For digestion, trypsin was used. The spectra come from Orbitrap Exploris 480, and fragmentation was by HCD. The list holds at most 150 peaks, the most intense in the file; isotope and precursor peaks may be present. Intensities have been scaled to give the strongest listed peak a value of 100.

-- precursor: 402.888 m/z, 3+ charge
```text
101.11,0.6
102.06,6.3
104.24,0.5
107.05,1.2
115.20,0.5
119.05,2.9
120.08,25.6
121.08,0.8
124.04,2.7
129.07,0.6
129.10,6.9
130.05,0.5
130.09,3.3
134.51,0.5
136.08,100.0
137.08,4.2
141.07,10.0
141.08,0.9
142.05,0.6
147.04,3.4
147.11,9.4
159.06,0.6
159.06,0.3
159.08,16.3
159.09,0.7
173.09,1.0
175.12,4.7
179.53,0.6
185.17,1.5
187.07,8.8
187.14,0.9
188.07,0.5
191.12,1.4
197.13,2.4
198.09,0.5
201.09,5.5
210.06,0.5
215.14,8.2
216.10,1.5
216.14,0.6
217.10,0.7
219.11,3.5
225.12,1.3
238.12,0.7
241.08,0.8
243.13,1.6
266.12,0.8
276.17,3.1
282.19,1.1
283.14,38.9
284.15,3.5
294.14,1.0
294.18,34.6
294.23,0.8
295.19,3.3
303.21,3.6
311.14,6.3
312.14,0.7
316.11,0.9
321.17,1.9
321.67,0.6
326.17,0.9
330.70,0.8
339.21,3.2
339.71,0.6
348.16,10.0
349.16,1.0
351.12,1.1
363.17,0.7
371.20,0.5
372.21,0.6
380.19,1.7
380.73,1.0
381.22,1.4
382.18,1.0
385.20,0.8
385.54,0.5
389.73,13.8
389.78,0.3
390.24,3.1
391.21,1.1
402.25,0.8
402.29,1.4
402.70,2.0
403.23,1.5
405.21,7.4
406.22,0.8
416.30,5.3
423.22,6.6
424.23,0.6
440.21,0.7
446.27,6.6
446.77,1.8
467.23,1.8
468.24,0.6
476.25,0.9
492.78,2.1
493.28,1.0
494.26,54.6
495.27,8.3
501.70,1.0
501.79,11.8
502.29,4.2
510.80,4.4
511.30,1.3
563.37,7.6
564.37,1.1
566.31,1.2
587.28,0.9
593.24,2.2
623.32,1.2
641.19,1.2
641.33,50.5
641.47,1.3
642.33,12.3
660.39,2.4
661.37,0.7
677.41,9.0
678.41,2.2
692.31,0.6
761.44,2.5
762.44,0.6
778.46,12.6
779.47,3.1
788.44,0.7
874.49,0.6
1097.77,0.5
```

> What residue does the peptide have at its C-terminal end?
That is arginine (R).

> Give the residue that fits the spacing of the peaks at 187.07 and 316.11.
Gap: 129.04 | Match: glutamate (E) | Residue mass: 129.04

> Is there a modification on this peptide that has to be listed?
No reportable modification.

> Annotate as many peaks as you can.
175.12 -> y1 +R, 303.21 -> y2 +K, 416.30 -> y3 +I, 563.37 -> y4 +F, 282.19 -> y4 2+, 677.41 -> y5 +N, 339.21 -> y5 2+, 778.46 -> y6 +T, 389.73 -> y6 2+, 446.27 -> y7 2+ +L, 510.80 -> y8 2+ +E, 187.07 -> b2 +GE, 316.11 -> b3 +E, 660.39 -> y5-NH3, 330.70 -> y5-NH3 2+, 761.44 -> y6-NH3, 380.73 -> y6-H2O 2+, 381.22 -> y6-NH3 2+, 501.79 -> y8-H2O 2+, 566.31 -> y9-H2O 2+, 159.08 -> a2, 363.17 -> int. TNF, 476.25 -> int. LTNF, 101.11 -> Imm-K, 102.06 -> Imm-E, 120.08 -> Imm-F, 121.08 -> Imm-F iso1, 188.07 -> b2 iso1, 339.71 -> y5 2+ iso1, 390.24 -> y6 2+ iso1, 446.77 -> y7 2+ iso1, 502.29 -> y8-H2O 2+ iso1, 511.30 -> y8 2+ iso1, 678.41 -> y5 iso1, 762.44 -> y6-NH3 iso1, 779.47 -> y6 iso1

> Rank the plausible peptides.
  GEELTNFIKR [almost certain]

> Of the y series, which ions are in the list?
y1, y2, y3, y4, y5, y6, y7 and y8.

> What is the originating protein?
Chaperone protein HtpG (Celly_0492, F0R9Z8, Cellulophaga lytica), residues 614 to 623.

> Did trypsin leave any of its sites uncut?
Yes, 1: after K9.

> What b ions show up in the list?
b2 and b3.